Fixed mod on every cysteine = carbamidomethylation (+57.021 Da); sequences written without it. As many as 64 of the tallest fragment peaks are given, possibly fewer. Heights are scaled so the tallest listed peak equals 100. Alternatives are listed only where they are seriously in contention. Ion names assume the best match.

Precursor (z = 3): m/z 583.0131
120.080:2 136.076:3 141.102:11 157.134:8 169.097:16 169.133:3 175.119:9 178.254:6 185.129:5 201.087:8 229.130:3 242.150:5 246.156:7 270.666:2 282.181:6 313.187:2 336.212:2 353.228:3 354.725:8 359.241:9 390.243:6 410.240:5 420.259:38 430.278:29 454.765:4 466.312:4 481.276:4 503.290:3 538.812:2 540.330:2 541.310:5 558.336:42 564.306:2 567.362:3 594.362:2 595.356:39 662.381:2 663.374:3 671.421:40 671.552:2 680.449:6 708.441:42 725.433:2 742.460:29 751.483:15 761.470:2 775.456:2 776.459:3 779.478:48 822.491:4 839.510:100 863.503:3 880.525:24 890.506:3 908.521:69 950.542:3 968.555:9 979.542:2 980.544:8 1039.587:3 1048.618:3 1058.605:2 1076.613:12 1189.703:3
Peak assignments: 175.119 (y1); 246.156 (y2); 359.241 (y3); 430.278 (y4); 558.336 (y5); 671.421 (y6); 336.212 (y6(2+)); 742.460 (y7); 839.510 (y8); 420.259 (y8(2+)); 968.555 (y9); 1039.587 (y10); 353.228 (b3); 466.312 (b4); 595.356 (b5); 708.441 (b6); 354.725 (b6(2+)); 779.478 (b7); 390.243 (b7(2+)); 908.521 (b8); 454.765 (b8(2+)); 503.290 (b9(2+)); 1076.613 (b10); 538.812 (b10(2+)); 1189.703 (b11); 229.130 (y2-NH3); 541.310 (y5-NH3); 725.433 (y7-NH3); 822.491 (y8-NH3); 950.542 (y9-H2O); 761.470 (b7-H2O); 890.506 (b8-H2O); 1058.605 (b10-H2O); 567.362 (a5); 680.449 (a6); 751.483 (a7); 880.525 (a8); 1048.618 (a10); 141.102 (PA-CO internal); 157.134 (LA-CO internal); 169.097 (PA internal); 185.129 (LA internal); 201.087 (AE internal); 242.150 (LQ internal); 282.181 (PAL internal); 313.187 (ALQ internal); 410.240 (PALQ internal); 481.276 (PALQA internal); 594.362 (PALQAI internal)
Candidates: {"RPVLELAEPALQAIAR": "99%"}
Calculated monoisotopic mass: 1746.0152 Da | Explained intensity: 94% | Backbone bonds with an ion: 13 of 15 | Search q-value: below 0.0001 | Protein's organism: Moorella thermoacetica | Neutral mass: 1746.017 Da | Residues the ladder does not order: R1-V3

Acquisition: Taxonomy: Moorella thermoacetica ATCC 39073. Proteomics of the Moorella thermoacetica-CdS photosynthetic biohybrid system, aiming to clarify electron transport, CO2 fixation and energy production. The sample: strain: ATCC 39073. Enzyme used for proteolysis: trypsin. Fragmentation was carried out by HCD, with Orbitrap Fusion Lumos as the instrument.